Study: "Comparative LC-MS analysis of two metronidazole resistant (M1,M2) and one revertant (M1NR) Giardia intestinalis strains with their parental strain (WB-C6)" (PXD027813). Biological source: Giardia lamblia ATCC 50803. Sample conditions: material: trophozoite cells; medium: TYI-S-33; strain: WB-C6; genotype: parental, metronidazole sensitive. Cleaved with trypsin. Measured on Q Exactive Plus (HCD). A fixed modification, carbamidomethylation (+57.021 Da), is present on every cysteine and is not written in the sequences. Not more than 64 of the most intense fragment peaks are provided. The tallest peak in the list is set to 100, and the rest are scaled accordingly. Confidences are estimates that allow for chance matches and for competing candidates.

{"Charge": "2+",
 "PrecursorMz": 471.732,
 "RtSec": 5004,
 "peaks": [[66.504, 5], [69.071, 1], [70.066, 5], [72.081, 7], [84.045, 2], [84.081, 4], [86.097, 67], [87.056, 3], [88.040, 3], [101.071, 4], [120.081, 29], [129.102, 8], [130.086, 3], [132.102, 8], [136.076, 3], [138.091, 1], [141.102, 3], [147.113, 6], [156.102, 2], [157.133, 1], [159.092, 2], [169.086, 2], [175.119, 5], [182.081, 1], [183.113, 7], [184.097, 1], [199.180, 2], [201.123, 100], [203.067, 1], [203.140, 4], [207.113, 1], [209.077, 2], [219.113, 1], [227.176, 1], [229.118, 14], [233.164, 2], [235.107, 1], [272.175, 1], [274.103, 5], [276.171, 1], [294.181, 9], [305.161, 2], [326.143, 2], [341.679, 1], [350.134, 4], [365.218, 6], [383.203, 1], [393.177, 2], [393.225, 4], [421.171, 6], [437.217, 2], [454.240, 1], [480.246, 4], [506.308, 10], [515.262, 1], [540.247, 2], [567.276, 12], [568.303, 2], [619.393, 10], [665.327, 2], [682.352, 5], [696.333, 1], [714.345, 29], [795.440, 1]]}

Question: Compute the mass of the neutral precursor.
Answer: It comes to 941.449 Da, via (m/z − 1.00728) × 2.

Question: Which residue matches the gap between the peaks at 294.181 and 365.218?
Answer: Gap: 71.037 | Match: alanine (A) | Residue mass: 71.037

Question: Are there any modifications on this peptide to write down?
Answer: No modification to report.

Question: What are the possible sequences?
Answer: DLFSDAFK
Certainty: near certain, 99%

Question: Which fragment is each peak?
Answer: {"immonium K-NH3": 84.081, "immonium L/I": 86.097, "a1": 88.040, "immonium F": 120.081, "y1-H2O": 129.102, "y1-NH3": 130.086, "y1": 147.113, "a2": 201.123, "int SD": 203.067, "int FS-CO": 207.113, "int AF": 219.113, "b2": 229.118, "int FS": 235.107, "int SDA": 274.103, "y2-H2O": 276.171, "y2": 294.181, "int FSD": 350.134, "y3": 365.218, "int FSDA": 421.171, "y4": 480.246, "y5": 567.276, "y6-H2O": 696.333, "y6": 714.345}

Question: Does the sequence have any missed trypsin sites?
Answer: No site was missed.

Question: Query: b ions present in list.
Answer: b2.

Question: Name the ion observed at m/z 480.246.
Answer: For m/z 480.246, the assignment is y4: the last 4 residues (DAFK), charge 1+.

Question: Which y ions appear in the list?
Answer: y1, y2, y3, y4, y5 and y6.